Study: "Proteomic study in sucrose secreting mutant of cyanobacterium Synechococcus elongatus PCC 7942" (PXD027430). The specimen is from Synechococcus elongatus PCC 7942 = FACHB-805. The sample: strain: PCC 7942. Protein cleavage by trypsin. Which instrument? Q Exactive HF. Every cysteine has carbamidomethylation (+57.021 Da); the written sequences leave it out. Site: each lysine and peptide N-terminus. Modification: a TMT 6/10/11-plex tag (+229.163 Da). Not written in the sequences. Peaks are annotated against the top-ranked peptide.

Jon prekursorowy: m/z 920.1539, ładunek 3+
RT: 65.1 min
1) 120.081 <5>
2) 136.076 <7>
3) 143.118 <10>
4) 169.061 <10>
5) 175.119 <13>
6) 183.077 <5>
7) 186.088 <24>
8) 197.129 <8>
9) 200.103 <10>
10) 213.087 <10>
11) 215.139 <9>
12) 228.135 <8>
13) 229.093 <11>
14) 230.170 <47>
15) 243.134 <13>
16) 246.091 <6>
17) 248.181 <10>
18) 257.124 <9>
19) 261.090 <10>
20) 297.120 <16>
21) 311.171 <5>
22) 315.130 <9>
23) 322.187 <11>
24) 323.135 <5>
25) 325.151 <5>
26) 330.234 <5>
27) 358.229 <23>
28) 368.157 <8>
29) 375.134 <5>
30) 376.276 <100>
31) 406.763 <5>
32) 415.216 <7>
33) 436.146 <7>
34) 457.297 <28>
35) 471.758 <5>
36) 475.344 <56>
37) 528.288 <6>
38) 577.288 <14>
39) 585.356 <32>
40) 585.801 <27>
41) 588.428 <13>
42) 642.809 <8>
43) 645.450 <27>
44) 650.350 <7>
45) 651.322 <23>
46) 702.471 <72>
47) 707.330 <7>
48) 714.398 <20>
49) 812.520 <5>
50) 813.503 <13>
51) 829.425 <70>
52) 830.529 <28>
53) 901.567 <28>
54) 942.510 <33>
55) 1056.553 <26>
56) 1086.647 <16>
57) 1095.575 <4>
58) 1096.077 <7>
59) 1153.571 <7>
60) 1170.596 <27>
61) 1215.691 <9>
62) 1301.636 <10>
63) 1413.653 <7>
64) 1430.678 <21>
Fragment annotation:
376.276	y1 +K
475.344	y2 +V
588.428	y3 +L
645.450	y4 +G
702.471	y5 +G
830.529	y6 +Q
901.567	y7 +A
1086.647	y9 +GQ
1215.691	y10 +E
358.229	b1 +Q
457.297	b2 +V
585.356	b3 +Q
714.398	b4 +E
829.425	b5 +D
942.510	b6 +L
1056.553	b7 +N
1170.596	b8 +N
1301.636	b9 +M
1430.678	b10 +E
813.503	y6-NH3
1153.571	b8-NH3
1413.653	b10-NH3
330.234	a1
186.088	int(GQ)
200.103	int(QA)
215.139	int(EI-CO)
228.135	int(VQ)
229.093	int(NN)
243.134	int(EI)
246.091	int(NM)
257.124	int(GQA)
261.090	int(ME)
297.120	int(EGQ-H2O)
315.130	int(EGQ)
375.134	int(NME)
230.170	cleaved tag
Shortlist:
1. QVQEDLNNMEIEGQAQGGLVK 99%
Elemental formula: C111[13C]8H198N30[15N]2O40S
Calculated monoisotopic mass: 2757.4373 Da
Precursor error: +0.9 ppm
Intensity explained: 78%
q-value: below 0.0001
Protein match: Nucleoid-associated protein Synpcc7942_0464 (Synpcc7942_0464, Q8GMT0)